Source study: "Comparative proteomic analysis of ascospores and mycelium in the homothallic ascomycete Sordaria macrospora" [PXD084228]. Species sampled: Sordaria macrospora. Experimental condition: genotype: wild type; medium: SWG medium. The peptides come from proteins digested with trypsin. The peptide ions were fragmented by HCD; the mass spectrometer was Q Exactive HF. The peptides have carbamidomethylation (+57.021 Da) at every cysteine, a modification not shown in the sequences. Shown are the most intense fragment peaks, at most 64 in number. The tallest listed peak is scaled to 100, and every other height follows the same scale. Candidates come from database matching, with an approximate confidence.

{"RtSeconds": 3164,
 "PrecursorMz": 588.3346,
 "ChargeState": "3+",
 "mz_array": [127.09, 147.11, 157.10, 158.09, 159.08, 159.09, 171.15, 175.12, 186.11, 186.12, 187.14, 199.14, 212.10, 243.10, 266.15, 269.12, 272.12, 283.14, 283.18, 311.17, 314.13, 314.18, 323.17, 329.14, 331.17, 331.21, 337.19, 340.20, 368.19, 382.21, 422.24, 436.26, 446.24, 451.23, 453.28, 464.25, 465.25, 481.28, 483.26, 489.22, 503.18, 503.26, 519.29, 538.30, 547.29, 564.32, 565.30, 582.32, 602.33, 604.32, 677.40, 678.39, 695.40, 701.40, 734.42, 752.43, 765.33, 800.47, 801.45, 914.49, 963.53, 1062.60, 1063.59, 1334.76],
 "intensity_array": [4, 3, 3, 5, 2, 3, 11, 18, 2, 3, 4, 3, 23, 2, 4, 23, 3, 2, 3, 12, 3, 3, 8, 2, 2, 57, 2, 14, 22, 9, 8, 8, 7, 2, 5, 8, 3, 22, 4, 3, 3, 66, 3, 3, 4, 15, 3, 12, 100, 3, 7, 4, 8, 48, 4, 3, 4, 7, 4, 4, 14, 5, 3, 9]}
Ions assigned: 175.12 = y(1)+, 331.21 = y(3)+, 446.24 = y(4)+, 503.26 = y(5)+, 602.33 = y(6)+, 701.40 = y(7)+, 800.47 = y(8)+, 382.21 = b(4)+, 481.28 = b(5)+, 582.32 = b(6)+, 695.40 = b(7)+, 752.43 = b(8)+, 963.53 = b(10)+, 1062.60 = b(11)+, 158.09 = y(1)-NH3+, 314.18 = y(3)-NH3+, 464.25 = b(5)-NH3+, 564.32 = b(6)-H2O+, 565.30 = b(6)-NH3+, 677.40 = b(7)-H2O+, 734.42 = b(8)-H2O+, 453.28 = a(5)+, 157.10 = internal-VG, 171.15 = internal-VV-CO, 199.14 = internal-VV, 212.10 = internal-PN, 269.12 = internal-GPN, 272.12 = internal-VGD, 311.17 = internal-PNV, 329.14 = internal-VGDG, 368.19 = internal-GPNV
Match: IGPNVTIGPNVVVGDGVR
ID confidence: 0.99
Theoretical neutral mass: 1761.9737 Da | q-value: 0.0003 | Taxon: Sordaria macrospora | Order not shown by the fragments: I1-N4, P9-N10, G16-V17